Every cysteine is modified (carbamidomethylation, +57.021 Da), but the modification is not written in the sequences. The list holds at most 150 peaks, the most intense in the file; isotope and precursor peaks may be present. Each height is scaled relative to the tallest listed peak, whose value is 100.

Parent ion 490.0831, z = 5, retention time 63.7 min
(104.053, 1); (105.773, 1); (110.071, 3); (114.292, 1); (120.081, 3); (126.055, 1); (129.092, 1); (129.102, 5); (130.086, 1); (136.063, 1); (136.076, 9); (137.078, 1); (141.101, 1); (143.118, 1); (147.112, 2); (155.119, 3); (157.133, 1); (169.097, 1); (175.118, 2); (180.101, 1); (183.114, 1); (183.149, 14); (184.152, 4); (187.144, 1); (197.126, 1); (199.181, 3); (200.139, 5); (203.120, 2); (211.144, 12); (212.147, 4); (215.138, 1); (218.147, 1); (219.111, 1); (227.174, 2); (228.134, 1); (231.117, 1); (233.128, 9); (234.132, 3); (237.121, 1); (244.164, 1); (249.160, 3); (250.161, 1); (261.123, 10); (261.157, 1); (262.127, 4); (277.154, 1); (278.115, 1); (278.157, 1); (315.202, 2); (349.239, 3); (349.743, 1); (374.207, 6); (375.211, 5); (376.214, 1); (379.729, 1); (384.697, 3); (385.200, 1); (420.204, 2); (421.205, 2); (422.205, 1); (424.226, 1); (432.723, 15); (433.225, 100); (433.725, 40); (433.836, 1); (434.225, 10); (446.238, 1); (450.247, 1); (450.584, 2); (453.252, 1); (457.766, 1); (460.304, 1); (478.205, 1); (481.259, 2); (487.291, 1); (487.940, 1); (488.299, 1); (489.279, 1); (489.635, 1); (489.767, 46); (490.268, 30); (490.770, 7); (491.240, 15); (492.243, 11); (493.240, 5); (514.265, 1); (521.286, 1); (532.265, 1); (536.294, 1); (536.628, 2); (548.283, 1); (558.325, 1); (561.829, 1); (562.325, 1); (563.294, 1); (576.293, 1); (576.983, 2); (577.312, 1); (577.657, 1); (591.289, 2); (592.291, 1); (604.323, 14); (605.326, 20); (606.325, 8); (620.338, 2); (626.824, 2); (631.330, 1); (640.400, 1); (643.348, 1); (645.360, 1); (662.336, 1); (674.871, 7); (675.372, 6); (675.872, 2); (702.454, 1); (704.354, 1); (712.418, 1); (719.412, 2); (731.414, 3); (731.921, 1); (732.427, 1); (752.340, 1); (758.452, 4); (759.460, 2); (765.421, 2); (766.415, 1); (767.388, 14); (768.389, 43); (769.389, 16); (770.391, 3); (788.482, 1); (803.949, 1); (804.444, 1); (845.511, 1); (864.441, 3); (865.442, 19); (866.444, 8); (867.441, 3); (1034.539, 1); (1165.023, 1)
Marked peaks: 147.112 y1, 218.147 y2, 315.202 y3, 758.452 y7, 379.729 y7^2+, 561.829 y10^2+, 674.871 y12^2+, 450.247 y12^3+, 228.134 b2, 731.414 b13^2+, 487.940 b13^3+, 129.102 y1-18, 130.086 y1-17, 200.139 a2, 110.071 immonium H, 120.081 immonium F, 562.325 y10^2+ 13C, 675.372 y12^2+ 13C, 675.872 y12^2+ 13C2, 731.921 b13^2+ 13C, 732.427 b13^2+ 13C2, 759.460 y7 13C
Shortlist:
1. NISKNTTIIIPEHNIPAFKPAK 90%
Mods: none; Formula: C112H184N30O31; Backbone bonds with an ion: 8 of 21; Neutral mass: 2445.379 Da; Residues whose order the peaks leave open: N1-I2, S3-I10, P11-E12, N14-I15, P16-K19
Looks chimeric with: LPYLANMR/2 at m/z 489.27, with 175.118 y1, 211.144 b2, 374.207 b3, 420.204 y3, 487.291 b4, 491.240 y4, 558.325 b5, 604.323 y5, 767.388 y6, 864.441 y7

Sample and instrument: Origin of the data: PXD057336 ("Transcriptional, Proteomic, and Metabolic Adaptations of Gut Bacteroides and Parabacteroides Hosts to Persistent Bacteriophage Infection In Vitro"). Enzymatic digestion was performed using trypsin. Mass spectrometer: Orbitrap Exploris 480. Fragmentation method: HCD.